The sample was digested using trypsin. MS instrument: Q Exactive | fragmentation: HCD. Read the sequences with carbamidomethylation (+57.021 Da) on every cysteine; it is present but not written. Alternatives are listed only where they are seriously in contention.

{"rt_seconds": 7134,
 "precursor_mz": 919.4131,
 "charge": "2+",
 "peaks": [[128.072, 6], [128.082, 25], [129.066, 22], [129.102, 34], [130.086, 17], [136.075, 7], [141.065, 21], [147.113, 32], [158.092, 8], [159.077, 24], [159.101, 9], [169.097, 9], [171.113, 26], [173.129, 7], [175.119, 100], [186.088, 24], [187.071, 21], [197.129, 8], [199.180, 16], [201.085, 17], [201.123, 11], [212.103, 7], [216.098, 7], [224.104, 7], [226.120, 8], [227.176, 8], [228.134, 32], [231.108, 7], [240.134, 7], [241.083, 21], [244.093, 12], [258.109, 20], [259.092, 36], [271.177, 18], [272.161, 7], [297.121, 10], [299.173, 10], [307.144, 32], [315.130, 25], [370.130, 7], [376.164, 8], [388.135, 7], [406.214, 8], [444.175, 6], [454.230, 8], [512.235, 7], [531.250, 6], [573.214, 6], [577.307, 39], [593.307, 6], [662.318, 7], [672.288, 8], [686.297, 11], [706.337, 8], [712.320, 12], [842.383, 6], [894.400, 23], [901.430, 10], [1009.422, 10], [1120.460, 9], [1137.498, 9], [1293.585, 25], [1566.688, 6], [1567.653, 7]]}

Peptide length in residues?
It contains 17 residues.

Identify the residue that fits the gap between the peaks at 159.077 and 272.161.
Spacing 113.084 -> leucine or isoleucine (L/I), residue mass 113.084.

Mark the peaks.
129.102 y1-H2O | 130.086 y1-NH3 | 141.065 b2-H2O | 147.113 y1 | 159.077 b2 | 244.093 GEG internal | 272.161 b3 | 307.144 y2 | 406.214 y3 | 706.337 y5 | 894.400 y7 | 1009.422 y8 | 1120.460 y9-NH3 | 1137.498 y9 | 1293.585 y11 | 1566.688 y14

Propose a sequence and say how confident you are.
SALSGEGVQDGMNWVCK
Certainty: 99%

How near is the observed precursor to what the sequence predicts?
The mass error is -1.0 ppm, as the calculated m/z is 919.4140.

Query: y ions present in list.
y1, y2, y3, y5, y7, y8, y9, y11 and y14.

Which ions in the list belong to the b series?
b2 and b3.